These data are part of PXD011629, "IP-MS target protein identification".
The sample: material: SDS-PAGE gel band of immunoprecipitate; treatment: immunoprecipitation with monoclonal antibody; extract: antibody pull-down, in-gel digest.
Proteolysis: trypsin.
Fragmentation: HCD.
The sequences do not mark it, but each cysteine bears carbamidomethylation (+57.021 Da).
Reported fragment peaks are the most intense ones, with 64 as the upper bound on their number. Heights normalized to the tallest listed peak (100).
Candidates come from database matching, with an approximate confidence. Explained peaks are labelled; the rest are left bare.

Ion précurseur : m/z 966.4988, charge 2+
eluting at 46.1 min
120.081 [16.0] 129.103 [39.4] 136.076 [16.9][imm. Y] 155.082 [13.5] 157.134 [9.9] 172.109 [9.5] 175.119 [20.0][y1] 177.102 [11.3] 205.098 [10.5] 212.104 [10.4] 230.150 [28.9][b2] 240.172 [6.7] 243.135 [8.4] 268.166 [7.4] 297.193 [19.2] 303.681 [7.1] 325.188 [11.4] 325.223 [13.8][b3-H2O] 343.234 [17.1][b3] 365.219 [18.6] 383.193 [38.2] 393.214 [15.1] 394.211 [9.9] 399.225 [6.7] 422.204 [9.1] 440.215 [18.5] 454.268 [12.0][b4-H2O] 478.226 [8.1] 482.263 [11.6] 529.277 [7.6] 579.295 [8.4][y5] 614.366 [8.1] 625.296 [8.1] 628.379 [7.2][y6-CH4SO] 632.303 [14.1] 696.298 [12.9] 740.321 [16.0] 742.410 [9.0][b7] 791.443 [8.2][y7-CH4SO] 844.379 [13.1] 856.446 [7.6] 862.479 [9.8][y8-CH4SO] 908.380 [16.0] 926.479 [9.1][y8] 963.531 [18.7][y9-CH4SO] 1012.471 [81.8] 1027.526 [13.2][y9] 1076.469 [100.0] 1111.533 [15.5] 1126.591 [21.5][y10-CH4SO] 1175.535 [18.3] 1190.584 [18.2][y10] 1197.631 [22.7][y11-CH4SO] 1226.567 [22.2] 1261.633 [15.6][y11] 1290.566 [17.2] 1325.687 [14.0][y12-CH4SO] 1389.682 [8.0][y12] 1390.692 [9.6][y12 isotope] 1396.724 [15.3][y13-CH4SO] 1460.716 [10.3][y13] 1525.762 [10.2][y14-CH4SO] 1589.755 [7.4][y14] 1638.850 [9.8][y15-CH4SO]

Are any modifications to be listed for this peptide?
Yes, list oxidation on M15.

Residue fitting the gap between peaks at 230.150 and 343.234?
gap=113.084; residue=leucine or isoleucine (L/I); residue mass=113.084

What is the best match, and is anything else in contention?
TKLEAQAYTAYLSGM(+15.99)LR (99%)
Probably co-isolated: GFIGPGIDVPAPDM(+15.99)STGER/2 at m/z 966.46, with b2 (205.098); b6 (529.277); y6 (696.298); y8 (908.380); y10 (1076.469); y11 (1175.535); y12 (1290.566)